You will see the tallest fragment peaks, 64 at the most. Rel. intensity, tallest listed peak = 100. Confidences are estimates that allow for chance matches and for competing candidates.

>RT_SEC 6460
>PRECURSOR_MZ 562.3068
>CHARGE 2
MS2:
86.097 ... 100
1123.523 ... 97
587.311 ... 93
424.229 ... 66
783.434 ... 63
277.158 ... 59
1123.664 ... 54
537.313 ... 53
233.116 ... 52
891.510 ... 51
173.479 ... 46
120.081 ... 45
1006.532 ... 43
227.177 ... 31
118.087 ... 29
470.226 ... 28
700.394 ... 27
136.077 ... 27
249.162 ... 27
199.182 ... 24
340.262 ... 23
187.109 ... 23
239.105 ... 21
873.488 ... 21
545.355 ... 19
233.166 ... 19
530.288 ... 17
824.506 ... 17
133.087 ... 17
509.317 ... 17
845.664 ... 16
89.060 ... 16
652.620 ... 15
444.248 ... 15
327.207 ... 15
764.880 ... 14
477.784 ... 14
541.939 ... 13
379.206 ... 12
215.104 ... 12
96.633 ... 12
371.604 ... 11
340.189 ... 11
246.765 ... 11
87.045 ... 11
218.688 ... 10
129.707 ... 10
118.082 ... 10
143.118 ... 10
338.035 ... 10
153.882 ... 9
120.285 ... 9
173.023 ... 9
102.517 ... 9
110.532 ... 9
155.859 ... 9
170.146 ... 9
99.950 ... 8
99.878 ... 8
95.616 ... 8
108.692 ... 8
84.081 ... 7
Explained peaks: 118.087 [y1]; 233.116 [y2]; 530.288 [y5]; 587.311 [y6]; 700.394 [y7]; 277.158 [b2]; 424.229 [b3]; 537.313 [b4]; 891.510 [b8]; 1006.532 [b9]; 215.104 [y2-H2O]; 873.488 [b8-H2O]; 249.162 [a2]; 509.317 [a4]; 86.097 [immonium L/I]; 120.081 [immonium F]; 136.077 [immonium Y]
Assignment: YLFIGPSIDV
Estimated probability: 0.99
Not ruled out: none in contention
Modified residues: none | Molecular formula: C55H82N10O15 | Monoisotopic mass: 1122.5961 Da | Share of listed intensity explained: 47% | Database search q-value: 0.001 | Protein match: Dermatan-sulfate epimerase (DSE, Q9UL01) | Protein positions: 662-671 | Taxon: Homo sapiens | Order not shown by the fragments: Y1-L2, P6-I8

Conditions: Biological source: Homo sapiens. Conditions of this sample: run type: fraction series; strain: SK-N-MC expressing HLA-A*02:01; material: cells; health: Ewing sarcoma; treatment: untreated; extract: HLA class I peptides (bb7.2 immunoprecipitation); fraction: 8. The peptides went into the measurement without being digested by a protease. Note that the instrument was Orbitrap Fusion.